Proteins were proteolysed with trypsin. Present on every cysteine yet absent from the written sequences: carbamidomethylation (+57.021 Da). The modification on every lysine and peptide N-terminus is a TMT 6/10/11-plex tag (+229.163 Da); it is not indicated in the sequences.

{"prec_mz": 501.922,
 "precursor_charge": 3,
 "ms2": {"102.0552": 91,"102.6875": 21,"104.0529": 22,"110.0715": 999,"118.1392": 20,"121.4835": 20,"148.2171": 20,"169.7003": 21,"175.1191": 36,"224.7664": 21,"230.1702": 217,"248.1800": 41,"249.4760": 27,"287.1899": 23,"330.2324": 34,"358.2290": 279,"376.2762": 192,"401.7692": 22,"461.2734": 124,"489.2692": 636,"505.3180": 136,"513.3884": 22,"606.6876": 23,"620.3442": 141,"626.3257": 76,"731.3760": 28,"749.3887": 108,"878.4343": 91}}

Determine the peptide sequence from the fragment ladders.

For the precursor at m/z 501.922 in charge state 3+, the neutral mass is 1502.744 Da.

We read the y series from the C-terminus, starting from water plus a proton (19.018):
y1 376.2762: +357.2584 = K(+229.16)
y2 505.3180: +129.0418 = E
y3 620.3442: +115.0262 = D
y4 749.3887: +129.0445 = E
y5 878.4343: +129.0456 = E
From the final y ion to the whole peptide (MH+): 625.32 = an unassigned stretch

b series from the N-terminal end, starting value H+ (1.007):
b1 287.1899: +286.1826 = G with the terminal +229.16
b2 358.2290: +71.0391 = A
b3 489.2692: +131.0402 = M
b4 626.3257: +137.0565 = H

Spectrum assigned to GAMHEEDEK (calc. 1502.744 Da).

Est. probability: 0.99
Fragment matches:
376.2762 y_1
505.3180 y_2
620.3442 y_3
749.3887 y_4
878.4343 y_5
287.1899 b_1
358.2290 b_2
489.2692 b_3
626.3257 b_4
731.3760 y_4-H2O
330.2324 a_2
461.2734 a_3
102.0552 immonium E
104.0529 immonium M
110.0715 immonium H
230.1702 cleaved tag